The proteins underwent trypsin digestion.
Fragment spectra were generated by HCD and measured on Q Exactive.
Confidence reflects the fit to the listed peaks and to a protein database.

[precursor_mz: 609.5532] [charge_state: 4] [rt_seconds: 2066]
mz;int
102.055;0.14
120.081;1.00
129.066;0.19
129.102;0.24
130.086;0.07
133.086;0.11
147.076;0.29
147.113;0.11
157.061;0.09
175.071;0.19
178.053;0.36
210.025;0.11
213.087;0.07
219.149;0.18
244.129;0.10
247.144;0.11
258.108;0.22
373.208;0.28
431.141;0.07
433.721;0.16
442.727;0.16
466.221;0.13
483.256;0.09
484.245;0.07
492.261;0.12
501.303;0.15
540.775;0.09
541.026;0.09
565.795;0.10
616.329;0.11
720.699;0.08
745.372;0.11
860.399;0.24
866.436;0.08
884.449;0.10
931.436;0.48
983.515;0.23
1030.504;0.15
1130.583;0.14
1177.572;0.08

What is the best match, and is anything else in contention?
SSTPDSVREVTVFVADEDKPEK
Probability correct: 99%

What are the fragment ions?
102.06: imm E | 120.08: imm F | 129.10: y1-H2O+ | 130.09: y1-NH3+ | 147.08: a2+ | 147.11: y1+ | 157.06: b2-H2O+ | 175.07: b2+ | 213.09: PD internal | 219.15: VF-CO internal | 244.13: DK internal | 247.14: VF internal | 258.11: b3-H2O+ | 373.21: y3+ | 431.14: ADED internal | 466.22: y8++ | 501.30: y4+ | 540.78: y19++++ | 541.03: y19++++ isotope | 616.33: y5+ | 745.37: y6+ | 860.40: y7+ | 931.44: y8+ | 1030.50: y9+ | 1177.57: y10+